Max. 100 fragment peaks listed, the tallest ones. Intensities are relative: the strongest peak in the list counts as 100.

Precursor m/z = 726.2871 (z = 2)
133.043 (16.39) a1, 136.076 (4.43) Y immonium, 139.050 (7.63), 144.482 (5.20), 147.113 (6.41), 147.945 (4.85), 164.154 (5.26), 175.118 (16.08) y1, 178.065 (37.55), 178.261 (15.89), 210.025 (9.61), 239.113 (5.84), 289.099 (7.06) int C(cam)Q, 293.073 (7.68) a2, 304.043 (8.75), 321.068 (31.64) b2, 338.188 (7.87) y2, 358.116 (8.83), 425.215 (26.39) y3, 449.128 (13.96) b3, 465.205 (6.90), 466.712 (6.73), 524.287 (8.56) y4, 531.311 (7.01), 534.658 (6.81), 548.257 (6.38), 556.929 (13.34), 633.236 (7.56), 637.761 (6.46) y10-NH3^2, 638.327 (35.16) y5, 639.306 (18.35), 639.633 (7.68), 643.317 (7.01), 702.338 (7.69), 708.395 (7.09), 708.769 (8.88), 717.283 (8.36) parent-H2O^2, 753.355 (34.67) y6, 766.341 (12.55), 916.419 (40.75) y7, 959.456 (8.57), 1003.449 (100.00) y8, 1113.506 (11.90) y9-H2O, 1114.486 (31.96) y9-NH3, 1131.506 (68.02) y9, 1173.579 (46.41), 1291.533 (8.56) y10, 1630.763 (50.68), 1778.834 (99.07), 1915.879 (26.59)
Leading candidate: C(cam)C(cam)QSYDNVSYR (very high)
Modifications: carbamidomethylation on C1 and carbamidomethylation on C2
Calculated monoisotopic mass: 1450.5605 Da
Intensity explained: 51%
Backbone bonds with an ion: 10 of 10
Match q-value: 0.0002
Residues the ladder does not order: none

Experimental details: Biological source: Mus musculus. Conditions of this sample: strain: EGFP-SSC cell line; material: spermatogonial stem cell lysate; treatment: H3S10ph peptide bait; time: 48 h differentiation co-culture; extract: biotin-streptavidin peptide pull-down, on-bead digest. The digestion used trypsin. The instrument used was Orbitrap Fusion Lumos. Charge deconvolution was applied to those fragments whose charge was readable.